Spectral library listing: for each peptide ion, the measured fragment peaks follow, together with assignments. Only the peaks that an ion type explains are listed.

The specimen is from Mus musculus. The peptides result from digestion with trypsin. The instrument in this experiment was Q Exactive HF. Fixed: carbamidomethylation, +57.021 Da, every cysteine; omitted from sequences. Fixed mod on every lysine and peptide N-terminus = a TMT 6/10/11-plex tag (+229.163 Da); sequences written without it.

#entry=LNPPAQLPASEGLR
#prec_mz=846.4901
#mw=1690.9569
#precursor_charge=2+
| Mass | Height | assignment |
| :--- | :--- | :--- |
| 158.093 | 0.05 | y1-NH3+ |
| 175.119 | 0.22 | y1+ |
| 230.171 | 1.00 | cleaved tag |
| 297.156 | 0.06 | int. PAQ |
| 315.260 | 0.20 | a1+ |
| 343.255 | 0.29 | b1+ |
| 345.225 | 0.09 | y3+ |
| 394.209 | 0.10 | int. PPAQ |
| 429.303 | 0.10 | a2+ |
| 457.298 | 0.32 | b2+ |
| 507.293 | 0.06 | int. PPAQL |
| 729.391 | 0.15 | y7+ |
| 850.499 | 0.06 | b6+ |
| 1138.623 | 0.11 | y11+ |
| 1235.678 | 0.20 | y12+ |
| 1349.720 | 0.06 | y13+ |
How sure: very high

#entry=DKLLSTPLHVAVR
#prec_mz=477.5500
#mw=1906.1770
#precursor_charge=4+
| Mass | Height | assignment |
| :--- | :--- | :--- |
| 110.072 | 1.00 | H immonium |
| 143.118 | 0.06 | int. VA-CO |
| 158.093 | 0.07 | y1-NH3+ |
| 171.113 | 0.09 | int. VA |
| 175.119 | 0.28 | y1+ |
| 209.140 | 0.15 | int. HV-CO |
| 230.170 | 0.13 | cleaved tag |
| 237.135 | 0.11 | int. HV |
| 251.151 | 0.04 | int. LH |
| 257.161 | 0.08 | y2-NH3+ |
| 274.188 | 0.04 | y2+ |
| 291.180 | 0.13 | y5++ |
| 328.198 | 0.04 | y3-NH3+ |
| 345.198 | 0.06 | b1+ |
| 345.225 | 0.24 | y3+ |
| 351.731 | 0.12 | b2++ |
| 408.274 | 0.32 | b3++ |
| 444.293 | 0.41 | y4+ |
| 464.816 | 0.30 | b4++ |
| 499.327 | 0.16 | b5-H2O++ |
| 508.332 | 0.39 | b5++ |
| 549.851 | 0.26 | b6-H2O++ |
| 558.856 | 0.27 | b6++ |
| 581.353 | 0.29 | y5+ |
| 663.924 | 0.06 | b8++ |
| 694.436 | 0.07 | y6+ |
| 791.492 | 0.08 | y7+ |
How sure: high

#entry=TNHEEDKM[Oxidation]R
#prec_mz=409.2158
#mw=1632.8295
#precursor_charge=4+
| Mass | Height | assignment |
| :--- | :--- | :--- |
| 102.056 | 0.13 | E immonium |
| 110.072 | 1.00 | H immonium |
| 112.087 | 0.05 | R-NH3 immonium |
| 158.093 | 0.07 | y1-NH3+ |
| 175.119 | 0.23 | y1+ |
| 230.170 | 0.45 | cleaved tag |
| 283.150 | 0.13 | b3-NH3++ |
| 291.664 | 0.11 | b3++ |
| 303.223 | 0.04 | a1+ |
| 331.218 | 0.15 | b1+ |
| 356.185 | 0.06 | b4++ |
| 417.265 | 0.13 | a2+ |
| 427.251 | 0.04 | b2-H2O+ |
| 445.261 | 0.48 | b2+ |
| 565.294 | 0.10 | b3-NH3+ |
| 582.321 | 0.05 | b3+ |
How sure: very high

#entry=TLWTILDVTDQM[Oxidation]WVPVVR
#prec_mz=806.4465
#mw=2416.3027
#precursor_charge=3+
| Mass | Height | assignment |
| :--- | :--- | :--- |
| 159.092 | 0.18 | W immonium |
| 169.134 | 0.15 | int. VP-CO |
| 175.119 | 0.40 | y1+ |
| 197.129 | 0.23 | int. VP |
| 230.170 | 0.62 | cleaved tag |
| 257.161 | 0.12 | y2-NH3+ |
| 296.197 | 0.09 | int. VPV |
| 331.218 | 0.20 | b1+ |
| 444.303 | 0.35 | b2+ |
| 453.282 | 0.19 | y4-NH3+ |
| 470.309 | 1.00 | y4+ |
| 569.378 | 0.21 | y5+ |
| 602.386 | 0.11 | a3+ |
| 630.383 | 0.36 | b3+ |
| 713.419 | 0.36 | b4-H2O+ |
| 731.431 | 0.75 | b4+ |
| 755.458 | 0.29 | y6+ |
| 826.504 | 0.12 | b5-H2O+ |
| 838.496 | 0.13 | y7-CH4SO+ |
| 844.514 | 0.40 | b5+ |
| 957.601 | 0.13 | b6+ |
| 966.553 | 0.15 | y8-CH4SO+ |
| 1072.625 | 0.45 | b7+ |
| 1081.580 | 0.09 | y9-CH4SO+ |
How sure: very high

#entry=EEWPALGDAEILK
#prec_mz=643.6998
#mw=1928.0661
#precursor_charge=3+
| Mass | Height | assignment |
| :--- | :--- | :--- |
| 102.056 | 0.10 | E immonium |
| 141.102 | 0.05 | int. PA-CO |
| 159.077 | 0.06 | int. DA-CO |
| 159.092 | 0.06 | W immonium |
| 169.097 | 0.11 | int. PA |
| 173.056 | 0.05 | int. GD |
| 187.071 | 0.05 | int. DA |
| 201.087 | 0.14 | int. AE |
| 230.171 | 0.49 | cleaved tag |
| 244.093 | 0.07 | int. GDA |
| 286.140 | 0.13 | int. LGD |
| 331.218 | 0.05 | a1+ |
| 359.213 | 0.17 | b1+ |
| 376.276 | 1.00 | y1+ |
| 454.230 | 0.10 | int. PALGD |
| 460.261 | 0.12 | a2+ |
| 488.256 | 0.67 | b2+ |
| 489.360 | 1.00 | y2+ |
| 602.445 | 0.36 | y3+ |
| 646.341 | 0.27 | a3+ |
| 674.336 | 0.93 | b3+ |
| 731.488 | 0.13 | y4+ |
| 771.390 | 0.13 | b4+ |
| 814.431 | 0.14 | a5+ |
| 842.426 | 0.83 | b5+ |
| 927.516 | 0.05 | a6+ |
| 955.510 | 0.10 | b6+ |
| 974.571 | 0.05 | y7+ |
| 1127.557 | 0.11 | b8+ |
How sure: very high

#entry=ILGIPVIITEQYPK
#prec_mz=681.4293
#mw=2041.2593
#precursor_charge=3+
| Mass | Height | assignment |
| :--- | :--- | :--- |
| 101.072 | 0.06 | Q immonium |
| 102.056 | 0.02 | E immonium |
| 136.076 | 0.08 | Y immonium |
| 169.134 | 0.07 | int. PV-CO |
| 197.129 | 0.14 | int. PV |
| 203.103 | 0.05 | int. TE-CO |
| 215.139 | 0.02 | int. IT |
| 230.171 | 0.29 | cleaved tag |
| 231.098 | 0.07 | int. TE |
| 237.168 | 0.04 | y2++ |
| 240.098 | 0.04 | int. EQ-H2O |
| 258.109 | 0.03 | int. EQ |
| 310.213 | 0.10 | int. IPV |
| 315.259 | 0.06 | a1+ |
| 343.255 | 0.11 | b1+ |
| 359.156 | 0.04 | int. TEQ |
| 376.277 | 0.30 | y1+ |
| 456.340 | 0.09 | b2+ |
| 473.330 | 0.97 | y2+ |
| 513.361 | 0.44 | b3+ |
| 598.451 | 0.17 | a4+ |
| 626.446 | 1.00 | b4+ |
| 636.393 | 0.13 | y3+ |
| 723.500 | 0.06 | b5+ |
| 747.425 | 0.05 | y4-NH3+ |
| 764.450 | 0.03 | y4+ |
| 794.573 | 0.06 | a6+ |
| 822.567 | 0.55 | b6+ |
| 893.495 | 0.03 | y5+ |
| 907.655 | 0.03 | a7+ |
| 935.651 | 0.18 | b7+ |
How sure: very high